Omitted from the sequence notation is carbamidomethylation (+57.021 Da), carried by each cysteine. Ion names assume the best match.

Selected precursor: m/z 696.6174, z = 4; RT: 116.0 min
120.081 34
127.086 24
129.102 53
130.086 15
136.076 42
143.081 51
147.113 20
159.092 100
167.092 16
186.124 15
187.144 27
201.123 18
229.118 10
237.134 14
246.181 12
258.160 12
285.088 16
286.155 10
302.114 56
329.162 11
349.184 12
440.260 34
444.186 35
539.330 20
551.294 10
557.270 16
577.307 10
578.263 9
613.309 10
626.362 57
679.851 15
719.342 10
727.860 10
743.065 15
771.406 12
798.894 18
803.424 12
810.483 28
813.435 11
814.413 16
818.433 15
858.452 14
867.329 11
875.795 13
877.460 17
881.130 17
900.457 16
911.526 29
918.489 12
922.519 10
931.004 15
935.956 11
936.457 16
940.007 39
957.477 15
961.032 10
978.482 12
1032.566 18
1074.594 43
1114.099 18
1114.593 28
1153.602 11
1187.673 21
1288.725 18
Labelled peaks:
m/z 129.102: y1-18
m/z 130.086: y1-17
m/z 136.076: imm(Y)
m/z 143.081: b1
m/z 147.113: y1
m/z 159.092: imm(W)
m/z 186.124: int(GK)
m/z 201.123: int(DI-28)
m/z 229.118: int(DI)
m/z 237.134: int(HV)
m/z 246.181: y2
m/z 302.114: int(WD)
m/z 329.162: b2
m/z 440.260: y4
m/z 444.186: b3
m/z 539.330: y5
m/z 557.270: b4
m/z 578.263: int(WDIY)
m/z 626.362: y6
m/z 743.065: y20(3+)
m/z 798.894: b13(2+)
m/z 810.483: y8
m/z 881.130: y23(3+)
m/z 911.526: y9
m/z 931.004: y17-18(2+)
m/z 940.007: y17(2+)
m/z 978.482: b16-18(2+)
m/z 1032.566: y19(2+)
m/z 1074.594: y10
m/z 1114.099: y20(2+)
m/z 1114.593: y20(2+) M+1
m/z 1187.673: y11
m/z 1288.725: y12
Proposed sequence: [+43.0058]-VWDIYGKPNLEHTIYTIASVGHVK [fair]

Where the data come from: Source species: Trichoplusia ni. Sample conditions: strain: High Five cells; material: purified recombinant human UBR4/KCMF1/CALM1 complex with copurified insect proteins; extract: HisTrap affinity and size-exclusion purification. Digestion of the proteins employed trypsin. Mass spectrometer: Orbitrap Exploris 480. Fragmentation method: HCD.